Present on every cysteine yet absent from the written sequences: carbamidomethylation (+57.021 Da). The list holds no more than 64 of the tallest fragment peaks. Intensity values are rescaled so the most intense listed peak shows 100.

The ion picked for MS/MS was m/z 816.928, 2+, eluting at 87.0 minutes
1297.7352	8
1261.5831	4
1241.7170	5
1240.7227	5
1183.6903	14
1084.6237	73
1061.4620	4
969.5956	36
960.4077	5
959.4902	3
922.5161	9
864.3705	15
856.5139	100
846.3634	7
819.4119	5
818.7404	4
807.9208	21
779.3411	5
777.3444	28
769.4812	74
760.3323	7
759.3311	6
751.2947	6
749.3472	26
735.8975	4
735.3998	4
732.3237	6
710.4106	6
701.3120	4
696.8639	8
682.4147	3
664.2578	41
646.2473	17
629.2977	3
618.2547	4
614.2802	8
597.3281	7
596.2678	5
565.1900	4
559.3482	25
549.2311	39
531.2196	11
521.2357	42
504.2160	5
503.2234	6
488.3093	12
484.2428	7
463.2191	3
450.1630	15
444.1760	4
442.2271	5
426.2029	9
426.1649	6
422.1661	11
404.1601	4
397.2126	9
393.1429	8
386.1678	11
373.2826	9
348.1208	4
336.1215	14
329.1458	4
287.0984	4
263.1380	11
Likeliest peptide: YGDGGVDISPIADLLK - confident, 99%
Modifications: none
Share of listed intensity explained: 78%
Bonds covered: 11 of 15
Neutral mass: 1631.841 Da
Fragment ions: 287.0984 is internal GDGG | 329.1458 is internal DGGV | 336.1215 is b3 | 373.2826 is y3 | 393.1429 is b4 | 422.1661 is a5 | 450.1630 is b5 | 488.3093 is y4 | 521.2357 is a6 | 531.2196 is b6-H2O | 549.2311 is b6 | 559.3482 is y5 | 646.2473 is b7-H2O | 664.2578 is b7 | 735.3998 is y15^2 | 735.8975 is y15^2 isotope | 749.3472 is a8 | 759.3311 is b8-H2O | 769.4812 is y7 | 777.3444 is b8 | 807.9208 is precursor-H2O^2 | 846.3634 is b9-H2O | 856.5139 is y8 | 864.3705 is b9 | 969.5956 is y9 | 1084.6237 is y10 | 1183.6903 is y11 | 1240.7227 is y12 | 1241.7170 is y12 isotope | 1297.7352 is y13

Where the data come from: Material from Adineta vaga was analysed. Sample details: material: whole animal soluble protein extract. Digestion was done with trypsin. Data acquired on timsTOF Pro.